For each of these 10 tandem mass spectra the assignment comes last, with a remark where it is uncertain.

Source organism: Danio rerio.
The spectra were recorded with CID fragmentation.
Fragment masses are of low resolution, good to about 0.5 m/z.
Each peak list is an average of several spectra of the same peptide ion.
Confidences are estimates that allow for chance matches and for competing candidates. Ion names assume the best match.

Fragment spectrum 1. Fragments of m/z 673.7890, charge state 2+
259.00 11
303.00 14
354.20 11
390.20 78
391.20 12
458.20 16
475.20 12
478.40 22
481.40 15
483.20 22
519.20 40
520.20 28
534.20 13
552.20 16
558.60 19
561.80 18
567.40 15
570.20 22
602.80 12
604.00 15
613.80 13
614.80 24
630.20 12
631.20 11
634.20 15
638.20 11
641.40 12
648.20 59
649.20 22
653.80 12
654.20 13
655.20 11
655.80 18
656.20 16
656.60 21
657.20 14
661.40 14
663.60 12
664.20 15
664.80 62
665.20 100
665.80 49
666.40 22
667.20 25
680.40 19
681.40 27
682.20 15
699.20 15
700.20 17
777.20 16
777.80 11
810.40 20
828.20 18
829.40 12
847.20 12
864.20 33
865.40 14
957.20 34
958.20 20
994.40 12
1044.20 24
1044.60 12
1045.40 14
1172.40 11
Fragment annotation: 303.00 y2, 390.20 y3, 519.20 y4, 648.20 y5, 777.20 y6, 864.20 y7, 561.80 y9 2+, 354.20 b3, 483.20 b4, 570.20 b5, 699.20 b6, 828.20 b7, 957.20 b8, 1044.20 b9, 1172.40 b10, 630.20 y5-H2O, 552.20 b5-H2O, 665.20 precursor-H2O 2+, 391.20 y3 isotope, 649.20 y5 isotope, 958.20 b8 isotope
Best candidate: Q[Gln->pyro-Glu]LEESEEESQR [0.99]
Mods: cyclisation to pyroglutamate on Q1 | Monoisotopic mass: 1345.5634 Da

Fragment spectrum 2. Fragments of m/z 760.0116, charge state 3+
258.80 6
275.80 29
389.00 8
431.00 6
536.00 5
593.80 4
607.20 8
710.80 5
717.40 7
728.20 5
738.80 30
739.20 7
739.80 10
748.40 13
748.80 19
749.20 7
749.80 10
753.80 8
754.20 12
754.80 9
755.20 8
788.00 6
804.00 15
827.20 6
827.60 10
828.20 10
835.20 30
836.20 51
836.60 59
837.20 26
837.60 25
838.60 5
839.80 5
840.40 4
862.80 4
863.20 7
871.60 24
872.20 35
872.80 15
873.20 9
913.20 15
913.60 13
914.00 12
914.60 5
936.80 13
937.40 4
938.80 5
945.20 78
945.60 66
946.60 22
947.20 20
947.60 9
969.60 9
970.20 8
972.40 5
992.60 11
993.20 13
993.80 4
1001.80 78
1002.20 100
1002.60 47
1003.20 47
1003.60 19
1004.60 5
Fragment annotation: 788.00 y12 2+, 836.60 y13 2+, 872.20 y14 2+, 945.20 y15 2+, 1002.20 y16 2+, 607.20 b5, 993.20 b16 2+ or y16-H2O 2+, 754.20 precursor-H2O 3+
Best candidate: FQIFAPNQQQM[Oxidation]HVM[Oxidation]DHM[Oxidation]K [0.90]
Mods: oxidation on M11, oxidation on M14 and oxidation on M17 | Monoisotopic mass: 2277.0129 Da | Protein: ES1 protein, mitochondrial (es1, Q90257) | Species: Danio rerio

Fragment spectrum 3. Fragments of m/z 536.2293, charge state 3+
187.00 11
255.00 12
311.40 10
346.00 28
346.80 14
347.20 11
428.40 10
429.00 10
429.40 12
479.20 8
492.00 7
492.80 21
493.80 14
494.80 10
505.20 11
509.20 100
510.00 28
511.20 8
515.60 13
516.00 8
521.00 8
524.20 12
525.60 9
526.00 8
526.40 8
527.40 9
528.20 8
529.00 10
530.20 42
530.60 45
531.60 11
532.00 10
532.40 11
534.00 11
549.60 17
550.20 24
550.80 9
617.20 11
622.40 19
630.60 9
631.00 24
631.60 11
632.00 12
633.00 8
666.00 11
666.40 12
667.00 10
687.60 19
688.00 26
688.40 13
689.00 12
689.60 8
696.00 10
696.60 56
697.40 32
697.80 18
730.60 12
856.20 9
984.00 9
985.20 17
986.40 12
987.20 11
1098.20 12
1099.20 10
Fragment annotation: 631.00 y10 2+, 696.60 y11 2+, 346.00 b3, 509.20 b4, 985.20 b8, 730.60 b12 2+, 492.00 b4-NH3, 187.00 a2, 549.60 y9 2+ or b9-H2O 2+, 1098.20 y9 or b9-H2O, 530.20 precursor-H2O 3+
Best candidate: ITMYECEDMMGRK [0.90]
Mods: none | Monoisotopic mass: 1605.6659 Da

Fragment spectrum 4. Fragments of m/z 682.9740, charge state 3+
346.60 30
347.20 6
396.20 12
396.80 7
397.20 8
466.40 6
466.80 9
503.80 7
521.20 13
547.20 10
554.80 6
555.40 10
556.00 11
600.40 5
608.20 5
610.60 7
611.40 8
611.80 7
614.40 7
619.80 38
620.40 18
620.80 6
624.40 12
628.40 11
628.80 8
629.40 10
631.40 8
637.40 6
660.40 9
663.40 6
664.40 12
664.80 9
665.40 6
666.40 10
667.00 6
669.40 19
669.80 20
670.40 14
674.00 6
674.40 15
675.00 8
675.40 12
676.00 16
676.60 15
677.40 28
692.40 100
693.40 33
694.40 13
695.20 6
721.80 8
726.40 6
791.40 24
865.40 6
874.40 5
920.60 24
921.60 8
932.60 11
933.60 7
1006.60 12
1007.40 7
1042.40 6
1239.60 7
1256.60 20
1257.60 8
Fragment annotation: 692.40 y6, 791.40 y7, 396.20 y7 2+, 521.20 y9 2+, 631.40 b6, 1006.60 b9, 503.80 b9 2+, 547.20 b10 2+, 1256.60 b11, 628.80 b11 2+, 674.40 y6-H2O, 614.40 b6-NH3, 1239.60 b11-NH3, 619.80 b11-H2O 2+, 669.40 b12-H2O 2+, 677.40 precursor-H2O 3+, 693.40 y6 isotope, 1007.40 b9 isotope, 1257.60 b11 isotope
Best candidate: DNQDGTYLVSYVPDM[Oxidation]TGR [0.60]

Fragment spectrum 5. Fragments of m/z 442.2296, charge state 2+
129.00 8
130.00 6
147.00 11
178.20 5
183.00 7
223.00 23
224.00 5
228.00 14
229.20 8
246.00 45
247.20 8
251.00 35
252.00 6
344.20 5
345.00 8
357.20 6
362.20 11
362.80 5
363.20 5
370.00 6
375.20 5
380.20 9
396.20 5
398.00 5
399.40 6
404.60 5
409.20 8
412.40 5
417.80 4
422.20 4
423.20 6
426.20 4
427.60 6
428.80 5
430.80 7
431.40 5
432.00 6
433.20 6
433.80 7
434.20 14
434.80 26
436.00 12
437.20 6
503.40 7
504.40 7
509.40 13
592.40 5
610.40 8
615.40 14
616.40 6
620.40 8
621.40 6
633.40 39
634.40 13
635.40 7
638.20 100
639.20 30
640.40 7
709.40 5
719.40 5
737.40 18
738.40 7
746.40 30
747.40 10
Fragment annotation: 147.00 y1, 246.00 y2, 375.20 y3, 504.40 y4, 633.40 y5, 746.40 y6, 251.00 b2, 380.20 b3, 509.40 b4, 638.20 b5, 737.40 b6, 129.00 y1-H2O, 357.20 y3-H2O, 615.40 y5-H2O, 362.20 b3-H2O, 620.40 b5-H2O, 719.40 b6-H2O, 223.00 a2, 634.40 y5 isotope, 639.20 b5 isotope, 738.40 b6 isotope, 747.40 y6 isotope
Best candidate: HIEEEVK [0.99]
Mods: none | Monoisotopic mass: 882.4447 Da

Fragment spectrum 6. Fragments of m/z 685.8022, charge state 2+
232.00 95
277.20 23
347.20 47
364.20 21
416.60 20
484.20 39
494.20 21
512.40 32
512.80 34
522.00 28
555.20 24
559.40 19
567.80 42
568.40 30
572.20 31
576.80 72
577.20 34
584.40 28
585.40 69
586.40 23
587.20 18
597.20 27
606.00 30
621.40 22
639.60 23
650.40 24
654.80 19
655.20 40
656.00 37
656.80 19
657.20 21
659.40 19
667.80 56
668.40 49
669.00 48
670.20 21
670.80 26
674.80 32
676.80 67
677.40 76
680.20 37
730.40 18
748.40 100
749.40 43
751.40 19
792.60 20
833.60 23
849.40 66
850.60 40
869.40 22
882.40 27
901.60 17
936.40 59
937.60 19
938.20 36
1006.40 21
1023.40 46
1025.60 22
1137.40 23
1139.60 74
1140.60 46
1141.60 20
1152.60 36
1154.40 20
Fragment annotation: 232.00 y2, 347.20 y3, 484.20 y4, 585.40 y5, 748.40 y6, 849.40 y7, 936.40 y8, 1023.40 y9, 512.40 y9 2+, 1152.60 y10, 576.80 y10 2+, 650.40 y11 2+, 522.00 b5, 1139.60 b10, 730.40 y6-H2O, 869.40 b8-H2O, 494.20 a5, 1006.40 b9-H2O or y9-NH3, 676.80 precursor-H2O 2+, 586.40 y5 isotope, 749.40 y6 isotope, 850.60 y7 isotope, 937.60 y8 isotope, 1140.60 b10 isotope
Best candidate: AFESSTYTHDGR [0.99]
Mods: none | Monoisotopic mass: 1369.5899 Da

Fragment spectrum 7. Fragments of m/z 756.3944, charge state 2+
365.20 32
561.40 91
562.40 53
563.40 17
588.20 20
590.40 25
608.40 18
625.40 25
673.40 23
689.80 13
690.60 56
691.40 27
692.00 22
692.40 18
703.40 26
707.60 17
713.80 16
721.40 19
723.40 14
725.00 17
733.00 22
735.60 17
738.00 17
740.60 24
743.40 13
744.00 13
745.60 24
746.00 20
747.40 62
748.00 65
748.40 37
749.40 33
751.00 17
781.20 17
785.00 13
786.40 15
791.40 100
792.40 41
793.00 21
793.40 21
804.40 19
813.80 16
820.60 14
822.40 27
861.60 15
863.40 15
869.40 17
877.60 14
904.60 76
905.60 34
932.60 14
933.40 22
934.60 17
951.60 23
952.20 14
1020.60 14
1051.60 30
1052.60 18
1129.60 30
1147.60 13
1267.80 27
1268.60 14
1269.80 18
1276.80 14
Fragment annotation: 365.20 y3, 561.40 y5, 690.60 y6, 791.40 y7, 904.60 y8, 1051.60 y9, 1267.80 y11, 608.40 b5, 721.40 b6, 822.40 b7, 951.60 b8, 1147.60 b10, 673.40 y6-NH3, 590.40 b5-H2O, 703.40 b6-H2O, 804.40 b7-H2O, 933.40 b8-H2O, 1129.60 b10-H2O, 1276.80 b11-H2O, 747.40 precursor-H2O 2+, 691.40 y6 isotope, 792.40 y7 isotope, 905.60 y8 isotope, 934.60 b8-H2O isotope, 1052.60 y9 isotope
Best candidate: MLSEFLTEPVFAK [0.99]
Mods: none | Monoisotopic mass: 1510.7742 Da

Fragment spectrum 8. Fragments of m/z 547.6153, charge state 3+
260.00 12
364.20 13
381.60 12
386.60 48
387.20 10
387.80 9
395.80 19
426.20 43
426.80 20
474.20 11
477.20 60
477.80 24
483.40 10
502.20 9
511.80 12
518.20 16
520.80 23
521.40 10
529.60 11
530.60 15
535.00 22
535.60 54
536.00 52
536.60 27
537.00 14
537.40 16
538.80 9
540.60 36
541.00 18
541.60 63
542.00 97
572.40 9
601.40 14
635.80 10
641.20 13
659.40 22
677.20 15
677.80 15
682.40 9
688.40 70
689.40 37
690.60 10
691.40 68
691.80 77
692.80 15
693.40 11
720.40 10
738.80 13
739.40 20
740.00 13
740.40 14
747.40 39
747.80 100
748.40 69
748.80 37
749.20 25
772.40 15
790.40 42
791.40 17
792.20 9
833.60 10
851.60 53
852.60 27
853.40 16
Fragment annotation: 601.40 y5, 688.40 y6, 851.60 y7, 426.20 y7 2+, 677.20 b7, 790.40 b8, 395.80 b8 2+, 477.20 b9 2+, 520.80 b10 2+, 691.80 b13 2+, 747.80 b14 2+, 542.00 precursor-H2O 3+, 689.40 y6 isotope, 791.40 b8 isotope, 852.60 y7 isotope
Best candidate: MATQASSLYSNNIIK [0.90]
Mods: none | Monoisotopic mass: 1639.8240 Da

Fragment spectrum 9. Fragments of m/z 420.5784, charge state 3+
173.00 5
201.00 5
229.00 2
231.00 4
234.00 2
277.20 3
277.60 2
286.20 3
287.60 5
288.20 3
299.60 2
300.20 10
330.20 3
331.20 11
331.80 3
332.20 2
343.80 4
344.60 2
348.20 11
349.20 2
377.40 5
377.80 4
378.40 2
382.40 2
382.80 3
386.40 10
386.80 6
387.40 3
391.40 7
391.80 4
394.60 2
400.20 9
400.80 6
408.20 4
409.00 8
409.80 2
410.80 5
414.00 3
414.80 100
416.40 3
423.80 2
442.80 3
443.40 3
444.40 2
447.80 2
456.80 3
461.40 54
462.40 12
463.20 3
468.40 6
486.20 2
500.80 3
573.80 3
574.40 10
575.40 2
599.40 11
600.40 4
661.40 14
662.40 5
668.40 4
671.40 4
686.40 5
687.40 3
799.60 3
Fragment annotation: 348.20 y3, 461.40 y4, 574.40 y5, 661.40 y6, 599.40 b5, 300.20 b5 2+, 686.40 b6, 343.80 b6 2+, 799.60 b7, 400.20 b7 2+, 456.80 b8 2+, 330.20 y3-H2O, 668.40 b6-H2O, 331.20 y6 2+ or y3-NH3, 414.80 precursor-H2O 3+, 462.40 y4 isotope, 575.40 y5 isotope, 600.40 b5 isotope, 662.40 y6 isotope, 687.40 b6 isotope
Best candidate: LKDLESLLNSK [0.98]
Mods: none | Monoisotopic mass: 1258.7133 Da

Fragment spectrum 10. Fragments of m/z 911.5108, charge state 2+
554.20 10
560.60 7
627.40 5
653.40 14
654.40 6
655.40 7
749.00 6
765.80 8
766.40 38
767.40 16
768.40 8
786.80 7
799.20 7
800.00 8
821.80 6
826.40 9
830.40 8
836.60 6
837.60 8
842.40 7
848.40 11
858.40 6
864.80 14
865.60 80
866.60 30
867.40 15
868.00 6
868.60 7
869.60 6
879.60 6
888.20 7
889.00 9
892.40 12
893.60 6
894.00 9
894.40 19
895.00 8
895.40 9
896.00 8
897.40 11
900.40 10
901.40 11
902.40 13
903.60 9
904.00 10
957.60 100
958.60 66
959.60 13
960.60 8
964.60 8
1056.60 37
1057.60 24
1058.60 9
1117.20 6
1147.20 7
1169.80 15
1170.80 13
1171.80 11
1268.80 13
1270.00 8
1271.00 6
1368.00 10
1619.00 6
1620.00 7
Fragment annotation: 957.60 y9, 1056.60 y10, 1169.80 y11, 1268.80 y12, 1368.00 y13, 554.20 b5, 653.40 b6, 766.40 b7, 865.60 b8, 1619.00 b15, 842.40 y8-H2O, 837.60 a8, 902.40 precursor-H2O 2+, 654.40 b6 isotope, 767.40 b7 isotope, 866.60 b8 isotope, 958.60 y9 isotope, 1057.60 y10 isotope, 1170.80 y11 isotope, 1270.00 y12 isotope, 1620.00 b15 isotope
Best candidate: GHEMVVLVPETSILIGK [0.90]
Mods: none | Monoisotopic mass: 1821.0070 Da